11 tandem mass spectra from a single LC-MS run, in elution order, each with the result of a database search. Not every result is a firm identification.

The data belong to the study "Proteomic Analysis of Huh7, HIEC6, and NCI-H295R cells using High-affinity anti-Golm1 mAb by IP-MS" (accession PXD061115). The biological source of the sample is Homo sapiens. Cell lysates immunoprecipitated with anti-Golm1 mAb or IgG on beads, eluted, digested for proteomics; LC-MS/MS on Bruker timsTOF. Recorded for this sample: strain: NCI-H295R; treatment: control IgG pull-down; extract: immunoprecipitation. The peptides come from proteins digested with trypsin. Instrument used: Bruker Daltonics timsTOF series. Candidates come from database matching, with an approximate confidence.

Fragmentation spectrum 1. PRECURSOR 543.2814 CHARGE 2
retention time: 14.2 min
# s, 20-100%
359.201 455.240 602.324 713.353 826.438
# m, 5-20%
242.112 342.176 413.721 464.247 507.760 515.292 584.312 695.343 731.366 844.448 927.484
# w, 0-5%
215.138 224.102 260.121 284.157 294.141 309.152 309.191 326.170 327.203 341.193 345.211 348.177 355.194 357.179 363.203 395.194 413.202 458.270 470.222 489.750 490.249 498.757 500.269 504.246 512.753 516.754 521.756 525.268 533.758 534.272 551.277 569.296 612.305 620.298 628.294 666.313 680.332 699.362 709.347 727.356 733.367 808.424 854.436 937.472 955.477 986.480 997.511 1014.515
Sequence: ASTLE(-18.01)SGVPSR - 0.50; else ASTLES(-18.01)GVPSR - 0.40
Too few site-determining ions to place the modification firmly.
Peak annotations, assuming the first: 359.201 y3+, 458.270 y4+, 515.292 y5+, 602.324 y6+, 713.353 y7+, 357.179 y7++, 826.438 y8+, 413.721 y8++, 927.484 y9+, 464.247 y9++, 1014.515 y10+, 507.760 y10++, 260.121 b3+, 628.294 b7+, 727.356 b8+, 341.193 y3-H2O+, 342.176 y3-NH3+, 584.312 y6-H2O+, 695.343 y7-H2O+, 348.177 y7-H2O++, 808.424 y8-H2O+, 455.240 y9-H2O++, 498.757 y10-H2O++, 242.112 b3-H2O+, 355.194 b4-H2O+, 709.347 b8-H2O+, 699.362 a8+, 534.272 parent-H2O++, 215.138 int TL, 284.157 int VPS, 326.170 int TLE(-18.01), 413.202 int STLE(-18.01)

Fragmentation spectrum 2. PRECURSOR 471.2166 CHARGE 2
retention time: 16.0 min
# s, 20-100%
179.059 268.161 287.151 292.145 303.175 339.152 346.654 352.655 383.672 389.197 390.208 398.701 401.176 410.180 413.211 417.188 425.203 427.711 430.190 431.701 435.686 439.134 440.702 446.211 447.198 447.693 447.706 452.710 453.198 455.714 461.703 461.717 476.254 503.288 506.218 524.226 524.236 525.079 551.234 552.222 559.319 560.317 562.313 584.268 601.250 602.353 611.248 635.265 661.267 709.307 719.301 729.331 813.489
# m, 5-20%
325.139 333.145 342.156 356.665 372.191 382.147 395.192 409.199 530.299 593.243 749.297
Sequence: DLEGLSQR and an aluminium ion in place of three protons (+23.958 Da), position not fixed by the fragments - 0.40; else none of these - 0.60
Peak annotations: 303.175 y2+, 390.208 y3+, 503.288 y4+, 560.317 y5+, 439.134 b4+, 552.222 b5+, 372.191 y3-H2O+, 749.297 b7-H2O+, 524.226 a5+

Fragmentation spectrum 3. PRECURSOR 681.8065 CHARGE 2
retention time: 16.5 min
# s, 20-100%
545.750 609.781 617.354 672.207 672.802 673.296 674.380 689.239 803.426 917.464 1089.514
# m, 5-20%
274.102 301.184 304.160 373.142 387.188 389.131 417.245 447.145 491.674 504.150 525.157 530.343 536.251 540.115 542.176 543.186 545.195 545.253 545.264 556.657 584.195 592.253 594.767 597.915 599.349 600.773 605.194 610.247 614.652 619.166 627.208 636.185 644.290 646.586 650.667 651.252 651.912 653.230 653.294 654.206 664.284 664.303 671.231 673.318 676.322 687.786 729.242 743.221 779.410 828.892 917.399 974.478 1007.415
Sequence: GSEN(+0.98)GNEGSLLER - 0.99
PTMs: deamidation on N4
Precursor error: -5.5 ppm
Cleavages seen: 10 of 12
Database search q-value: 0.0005
Peak annotations: 304.160 y2+, 417.245 y3+, 617.354 y5+, 674.380 y6+, 803.426 y7+, 917.464 y8+, 974.478 y9+, 1089.514 y10+, 545.264 y10++, 609.781 y11++, 653.294 y12++, 274.102 b3+, 389.131 b4+, 689.239 b7+, 599.349 y5-H2O+, 536.251 y10-H2O++, 600.773 y11-H2O++, 644.290 y12-H2O++, 542.176 b6-H2O+, 671.231 b7-H2O+, 672.207 b7-NH3+, 729.242 b8-NH3+, 672.802 parent-H2O++, 673.296 parent-NH3++, 387.188 int EGSL

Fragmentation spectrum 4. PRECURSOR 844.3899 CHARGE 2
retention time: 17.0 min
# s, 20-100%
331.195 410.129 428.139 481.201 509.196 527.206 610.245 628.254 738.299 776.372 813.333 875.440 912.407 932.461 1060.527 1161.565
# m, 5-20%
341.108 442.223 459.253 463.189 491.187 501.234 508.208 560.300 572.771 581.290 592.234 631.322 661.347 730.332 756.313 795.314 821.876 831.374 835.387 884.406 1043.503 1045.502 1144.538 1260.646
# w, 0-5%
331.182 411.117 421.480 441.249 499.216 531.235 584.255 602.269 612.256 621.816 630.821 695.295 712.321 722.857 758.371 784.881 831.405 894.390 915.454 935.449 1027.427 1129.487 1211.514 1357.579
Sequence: ADGN(-17.03)SVTQGVDTTQPSK - 0.70; else none of these - 0.30
Peak annotations: 331.195 y3+, 459.253 y4+, 560.300 y5+, 661.347 y6+, 776.372 y7+, 875.440 y8+, 932.461 y9+, 1060.527 y10+, 1161.565 y11+, 581.290 y11++, 1260.646 y12+, 630.821 y12++, 341.108 b4+, 428.139 b5+, 527.206 b6+, 628.254 b7+, 756.313 b8+, 813.333 b9+, 912.407 b10+, 1027.427 b11+, 1357.579 b14+, 442.223 y4-NH3+, 758.371 y7-H2O+, 1043.503 y10-NH3+, 1144.538 y11-NH3+, 572.771 y11-NH3++, 621.816 y12-H2O++, 410.129 b5-H2O+, 411.117 b5-NH3+, 509.196 b6-H2O+, 610.245 b7-H2O+, 738.299 b8-H2O+, 894.390 b10-H2O+, 1211.514 b13-H2O+, 499.216 a6+, 884.406 a10+, 835.387 parent-H2O++

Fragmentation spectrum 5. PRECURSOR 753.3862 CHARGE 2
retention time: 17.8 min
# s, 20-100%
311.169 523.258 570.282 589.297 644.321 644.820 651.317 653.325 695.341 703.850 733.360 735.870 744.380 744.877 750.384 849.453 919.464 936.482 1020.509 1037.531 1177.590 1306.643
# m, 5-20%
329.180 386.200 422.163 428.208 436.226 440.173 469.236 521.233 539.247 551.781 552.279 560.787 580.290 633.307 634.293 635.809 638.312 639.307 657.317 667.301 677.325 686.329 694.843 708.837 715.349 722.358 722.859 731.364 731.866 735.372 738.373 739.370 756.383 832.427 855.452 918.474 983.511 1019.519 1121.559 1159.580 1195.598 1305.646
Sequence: VTQGT(-18.01)TSVVQSFNR - 0.70; else VTQGTT(-18.01)SVVQSFNR - 0.20
Too few site-determining ions to place the modification firmly.
Peak annotations, assuming the first: 436.226 y3+, 523.258 y4+, 651.317 y5+, 750.384 y6+, 849.453 y7+, 936.482 y8+, 1037.531 y9+, 560.787 y10++, 1177.590 y11+, 589.297 y11++, 1305.646 y12+, 653.325 y12++, 703.850 y13++, 329.180 b3+, 386.200 b4+, 469.236 b5+, 570.282 b6+, 657.317 b7+, 756.383 b8+, 855.452 b9+, 983.511 b10+, 633.307 y5-H2O+, 634.293 y5-NH3+, 733.360 y6-NH3+, 832.427 y7-NH3+, 918.474 y8-H2O+, 919.464 y8-NH3+, 1019.519 y9-H2O+, 1020.509 y9-NH3+, 551.781 y10-H2O++, 1159.580 y11-H2O+, 580.290 y11-H2O++, 644.321 y12-H2O++, 644.820 y12-NH3++, 694.843 y13-H2O++, 695.341 y13-NH3++, 311.169 b3-H2O+, 552.279 b6-H2O+, 639.307 b7-H2O+, 738.373 b8-H2O+, 744.380 parent-H2O++, 744.877 parent-NH3++, 1306.643 y12+ M+1

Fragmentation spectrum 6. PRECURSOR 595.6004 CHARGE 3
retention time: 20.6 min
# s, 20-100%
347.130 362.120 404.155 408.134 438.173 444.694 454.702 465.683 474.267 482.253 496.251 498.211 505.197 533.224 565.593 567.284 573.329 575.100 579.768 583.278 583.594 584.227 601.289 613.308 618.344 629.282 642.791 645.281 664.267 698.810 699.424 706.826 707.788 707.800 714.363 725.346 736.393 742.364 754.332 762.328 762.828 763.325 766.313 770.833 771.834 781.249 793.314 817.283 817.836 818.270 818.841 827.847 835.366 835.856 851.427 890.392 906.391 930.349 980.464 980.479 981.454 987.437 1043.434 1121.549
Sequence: LEEEQIILEDQNC(+57.02)K with an aluminium ion in place of three protons (+23.958 Da); the site is not settled - 0.90
Peak annotations: 664.267 y5+, 817.283 y6+, 930.349 y7+, 465.683 y7++, 1043.434 y8+, 642.791 y10++, 771.834 y12++, 629.282 b5+, 742.364 b6+, 1121.549 b9+, 404.155 y3-NH3+, 698.810 y11-NH3++, 762.828 y12-H2O++, 763.325 y12-NH3++, 827.847 y13-NH3++, 725.346 b6-NH3+, 714.363 a6+

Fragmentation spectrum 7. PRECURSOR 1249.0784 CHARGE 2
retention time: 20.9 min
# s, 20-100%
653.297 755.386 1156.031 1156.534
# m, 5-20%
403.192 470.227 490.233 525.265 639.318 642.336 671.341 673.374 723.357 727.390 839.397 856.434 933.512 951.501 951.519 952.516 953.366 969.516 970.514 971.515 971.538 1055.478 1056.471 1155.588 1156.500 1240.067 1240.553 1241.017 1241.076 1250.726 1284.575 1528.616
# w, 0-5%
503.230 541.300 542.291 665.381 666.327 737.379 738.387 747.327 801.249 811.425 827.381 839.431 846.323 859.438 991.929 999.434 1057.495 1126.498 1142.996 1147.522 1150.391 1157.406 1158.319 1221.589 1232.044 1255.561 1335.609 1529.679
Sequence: SVPVGDTVTINC(+57.02)QASQ(+0.98)SVYSNNR - 0.85; else none of these - 0.15
PTMs: carbamidomethylation on C12 and deamidation on Q16
Precursor error: -5.1 ppm
Cleavages seen: 9 of 22
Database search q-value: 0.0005
Peak annotations: 490.233 y4+, 653.297 y5+, 839.397 y7+, 1055.478 y9+, 1126.498 y10+, 1528.616 y13+, 1156.031 y21++, 755.386 b8+, 856.434 b9+, 969.516 b10+, 1147.522 y21-NH3++, 737.379 b8-H2O+, 951.519 b10-H2O+, 727.390 a8+, 1240.067 parent-H2O++, 1240.553 parent-NH3++, 1156.534 y21++ M+1

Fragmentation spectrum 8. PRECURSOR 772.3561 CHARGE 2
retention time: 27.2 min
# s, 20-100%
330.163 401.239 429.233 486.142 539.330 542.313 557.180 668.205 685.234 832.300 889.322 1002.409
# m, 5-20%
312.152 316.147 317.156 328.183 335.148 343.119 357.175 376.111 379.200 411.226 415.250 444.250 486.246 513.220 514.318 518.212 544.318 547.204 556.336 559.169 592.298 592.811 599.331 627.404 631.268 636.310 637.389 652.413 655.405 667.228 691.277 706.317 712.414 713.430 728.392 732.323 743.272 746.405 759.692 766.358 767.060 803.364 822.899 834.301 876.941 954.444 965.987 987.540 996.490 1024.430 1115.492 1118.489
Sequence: ITDVIIGFQAC(+47.98)C(+57.02)R - 0.90
PTMs: trioxidation on C11 and carbamidomethylation on C12
Precursor error: -12.6 ppm
Cleavages seen: 9 of 12
Peak annotations: 335.148 y2+, 486.142 y3+, 557.180 y4+, 685.234 y5+, 832.300 y6+, 889.322 y7+, 1002.409 y8+, 1115.492 y9+, 330.163 b3+, 429.233 b4+, 542.313 b5+, 655.405 b6+, 712.414 b7+, 987.540 b9+, 668.205 y5-NH3+, 312.152 b3-H2O+, 411.226 b4-H2O+, 637.389 b6-H2O+, 401.239 a4+, 514.318 a5+, 627.404 a6+, 316.147 int TDV, 328.183 int DVI

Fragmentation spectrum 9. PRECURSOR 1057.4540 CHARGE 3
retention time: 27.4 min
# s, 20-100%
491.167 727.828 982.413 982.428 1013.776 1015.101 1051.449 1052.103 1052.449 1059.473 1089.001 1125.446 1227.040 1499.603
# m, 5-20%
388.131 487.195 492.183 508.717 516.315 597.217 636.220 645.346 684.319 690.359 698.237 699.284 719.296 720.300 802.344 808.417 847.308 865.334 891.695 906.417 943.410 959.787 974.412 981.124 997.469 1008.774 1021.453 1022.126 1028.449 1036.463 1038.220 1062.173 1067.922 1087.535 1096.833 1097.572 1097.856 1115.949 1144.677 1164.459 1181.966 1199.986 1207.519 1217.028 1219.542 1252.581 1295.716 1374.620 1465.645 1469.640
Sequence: M(+15.99)TEEEVEMLVAGHEDSNGC(+57.02)IN(+0.98)YEELVR - 0.55; else MTEEEVEM(+15.99)LVAGHEDSNGC(+57.02)IN(+0.98)YEELVR - 0.20; else MTEEEVEM(+15.99)LVAGHEDSN(+0.98)GC(+57.02)INYEELVR - 0.10
Too few site-determining ions to place the modification firmly.
Peak annotations, assuming the first: 516.315 y4+, 645.346 y5+, 808.417 y6+, 684.319 y11++, 727.828 y12++, 982.428 y17++, 636.220 b5+, 1207.519 b10+, 1067.922 b19++, 1181.966 b21++, 906.417 y7-NH3+, 1115.949 b20-NH3++, 1051.449 parent-H2O+++

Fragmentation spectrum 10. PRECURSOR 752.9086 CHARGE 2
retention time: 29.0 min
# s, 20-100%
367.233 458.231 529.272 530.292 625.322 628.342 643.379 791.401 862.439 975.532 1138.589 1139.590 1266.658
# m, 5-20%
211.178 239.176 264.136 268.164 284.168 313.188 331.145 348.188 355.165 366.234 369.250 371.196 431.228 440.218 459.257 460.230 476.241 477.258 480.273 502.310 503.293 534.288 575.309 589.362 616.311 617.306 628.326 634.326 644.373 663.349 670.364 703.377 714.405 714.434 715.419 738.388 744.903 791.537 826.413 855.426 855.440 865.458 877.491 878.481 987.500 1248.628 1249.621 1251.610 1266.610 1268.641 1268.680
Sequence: (+26.02)-VIQYLAYVASSHK - 0.65; else none of these - 0.35
Peak annotations: 284.168 y2+, 458.231 y4+, 529.272 y5+, 628.342 y6+, 791.401 y7+, 862.439 y8+, 975.532 y9+, 1138.589 y10+, 1266.658 y11+, 239.176 b2+, 367.233 b3+, 530.292 b4+, 643.379 b5+, 714.405 b6+, 877.491 b7+, 440.218 y4-H2O+, 1248.628 y11-H2O+, 1249.621 y11-NH3+, 625.322 y11-NH3++, 211.178 a2+, 348.188 int YLA, 1139.590 y10+ M+1

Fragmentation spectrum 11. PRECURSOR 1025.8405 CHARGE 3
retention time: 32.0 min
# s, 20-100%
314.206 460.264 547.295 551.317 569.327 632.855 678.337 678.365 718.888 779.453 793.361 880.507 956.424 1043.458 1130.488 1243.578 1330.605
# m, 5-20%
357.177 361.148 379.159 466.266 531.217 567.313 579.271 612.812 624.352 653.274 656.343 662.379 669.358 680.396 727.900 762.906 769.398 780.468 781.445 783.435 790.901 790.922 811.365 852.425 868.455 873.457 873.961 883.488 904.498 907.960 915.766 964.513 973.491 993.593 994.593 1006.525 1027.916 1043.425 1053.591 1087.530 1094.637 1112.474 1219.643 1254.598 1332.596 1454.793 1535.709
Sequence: no peptide assigned